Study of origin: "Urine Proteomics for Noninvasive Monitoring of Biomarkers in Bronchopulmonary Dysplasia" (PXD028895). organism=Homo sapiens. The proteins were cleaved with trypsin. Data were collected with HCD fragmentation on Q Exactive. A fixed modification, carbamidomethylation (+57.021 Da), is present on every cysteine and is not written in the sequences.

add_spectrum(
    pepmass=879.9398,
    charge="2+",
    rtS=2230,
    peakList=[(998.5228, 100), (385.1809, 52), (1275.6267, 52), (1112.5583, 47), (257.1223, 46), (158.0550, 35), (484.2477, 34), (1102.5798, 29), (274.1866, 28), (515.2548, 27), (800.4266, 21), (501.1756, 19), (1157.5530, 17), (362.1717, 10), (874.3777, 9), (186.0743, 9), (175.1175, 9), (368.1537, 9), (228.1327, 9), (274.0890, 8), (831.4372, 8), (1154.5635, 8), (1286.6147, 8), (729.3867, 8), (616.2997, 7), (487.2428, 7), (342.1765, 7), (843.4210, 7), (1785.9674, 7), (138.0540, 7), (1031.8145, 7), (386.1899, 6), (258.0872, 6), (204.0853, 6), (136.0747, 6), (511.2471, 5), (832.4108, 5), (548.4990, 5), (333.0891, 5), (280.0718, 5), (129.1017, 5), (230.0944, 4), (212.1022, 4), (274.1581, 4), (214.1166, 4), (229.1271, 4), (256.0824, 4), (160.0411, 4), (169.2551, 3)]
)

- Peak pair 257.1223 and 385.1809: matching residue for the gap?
  Subtraction gives 128.0586, which matches the residue mass of glutamine (Q) (128.0586).

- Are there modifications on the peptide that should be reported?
  The answer is yes: carbamylation on the N-terminus.

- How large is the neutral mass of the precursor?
  M = (m/z − 1.00728) × 2 = 1757.865 Da.

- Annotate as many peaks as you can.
  136.0747 (imm. Y) | 158.0550 (b1) | 175.1175 (y1) | 212.1022 (int NP) | 228.1327 (int VQ) | 229.1271 (a2) | 257.1223 (b2) | 274.1866 (y2) | 368.1537 (b3-NH3) | 385.1809 (b3) | 484.2477 (b4) | 800.4266 (y7) | 998.5228 (y9) | 1112.5583 (y10) | 1275.6267 (y11)

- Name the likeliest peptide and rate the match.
  (+43.01)-NVQVYNPTPNSLDVR
Certainty: 90%

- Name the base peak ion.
  m/z 998.5228 represents y9, namely the last 9 residues (PTPNSLDVR), charge 1+.

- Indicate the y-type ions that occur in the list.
  y1, y2, y7, y9, y10 and y11.

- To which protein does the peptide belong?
  Collagen alpha-1(XII) chain (COL12A1, Q99715), residues 1939 to 1953.

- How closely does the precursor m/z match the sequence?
  The m/z should be 879.9421 in theory, so the error is -2.6 ppm.